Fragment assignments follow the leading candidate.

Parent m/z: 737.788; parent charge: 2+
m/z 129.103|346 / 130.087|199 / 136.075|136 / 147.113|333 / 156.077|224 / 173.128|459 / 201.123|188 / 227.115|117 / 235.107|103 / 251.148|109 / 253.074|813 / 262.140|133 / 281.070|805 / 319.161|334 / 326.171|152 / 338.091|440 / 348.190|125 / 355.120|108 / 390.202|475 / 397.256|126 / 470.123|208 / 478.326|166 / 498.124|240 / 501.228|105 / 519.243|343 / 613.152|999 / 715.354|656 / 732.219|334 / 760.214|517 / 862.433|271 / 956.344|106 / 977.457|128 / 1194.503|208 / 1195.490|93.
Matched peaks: 129.103 = y1-H2O, 130.087 = y1-NH3, 147.113 = y1, 253.074 = a2, 262.140 = y2, 281.070 = b2, 319.161 = y3, 326.171 = internal-PVE, 338.091 = b3, 355.120 = internal-HGC(cam), 390.202 = y4, 498.124 = b4, 501.228 = y5-H2O, 519.243 = y5, 613.152 = b5, 715.354 = y7, 760.214 = b6, 862.433 = y8, 956.344 = b8, 977.457 = y9, 1194.503 = y11
Matches: {"C(pyrocam)HGC(cam)DFPVEAGDK": "75%"}

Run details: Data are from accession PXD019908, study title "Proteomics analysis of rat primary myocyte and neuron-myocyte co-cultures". This sample is of Rattus norvegicus origin. The study asks how sympathetic neurons affect cardiomyocyte network dynamics and conduction, using neonatal rat cardiomyocyte monocultures and sympathetic stellate neuron–cardiomyocyte co-cultures. Label-free proteomics compared co-cultures with myocyte monocultures. Only the co-culture runs are in this set. Recorded for this sample: material: neonatal cardiomyocyte and sympathetic neuron co-culture cells; treatment: co-culture with sympathetic stellate neurons. Proteins were proteolysed with trypsin. Measured on Q Exactive.